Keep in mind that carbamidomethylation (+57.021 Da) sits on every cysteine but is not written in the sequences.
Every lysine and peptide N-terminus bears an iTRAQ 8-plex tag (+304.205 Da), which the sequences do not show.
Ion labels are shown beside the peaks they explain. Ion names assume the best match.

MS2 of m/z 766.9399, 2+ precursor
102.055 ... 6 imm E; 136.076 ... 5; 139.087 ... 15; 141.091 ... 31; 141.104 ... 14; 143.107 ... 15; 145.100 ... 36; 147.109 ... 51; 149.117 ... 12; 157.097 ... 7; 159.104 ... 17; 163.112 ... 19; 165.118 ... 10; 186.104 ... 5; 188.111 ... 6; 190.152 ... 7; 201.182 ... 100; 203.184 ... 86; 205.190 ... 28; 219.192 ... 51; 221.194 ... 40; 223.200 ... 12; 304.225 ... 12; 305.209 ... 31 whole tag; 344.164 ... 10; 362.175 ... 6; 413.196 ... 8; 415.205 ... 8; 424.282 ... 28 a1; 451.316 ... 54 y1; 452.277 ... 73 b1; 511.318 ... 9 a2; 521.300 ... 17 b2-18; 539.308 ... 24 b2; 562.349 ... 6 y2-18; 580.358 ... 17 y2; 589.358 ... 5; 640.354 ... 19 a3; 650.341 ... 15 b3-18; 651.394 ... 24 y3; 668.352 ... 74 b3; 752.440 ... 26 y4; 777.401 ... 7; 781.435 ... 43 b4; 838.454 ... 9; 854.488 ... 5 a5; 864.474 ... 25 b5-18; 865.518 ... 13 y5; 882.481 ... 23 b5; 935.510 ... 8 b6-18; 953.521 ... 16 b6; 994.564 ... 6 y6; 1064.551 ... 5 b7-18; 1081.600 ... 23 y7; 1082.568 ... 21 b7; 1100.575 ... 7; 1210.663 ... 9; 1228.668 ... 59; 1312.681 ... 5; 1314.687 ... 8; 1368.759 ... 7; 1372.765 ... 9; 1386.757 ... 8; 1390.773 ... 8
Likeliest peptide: FSELTAEK
Estimated confidence: secure, 99%
Intensity explained: 45% | Bonds covered: 7 of 7 | Residues whose order the peaks leave open: none

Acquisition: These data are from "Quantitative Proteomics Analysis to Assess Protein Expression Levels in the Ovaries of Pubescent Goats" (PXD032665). Organism: Capra hircus. Sample conditions: strain: Anhui white goat; material: ovary; itraq mix: prepubertal and pubertal ovaries. Peptides were produced with trypsin as the protease. The instrument used was Q Exactive HF.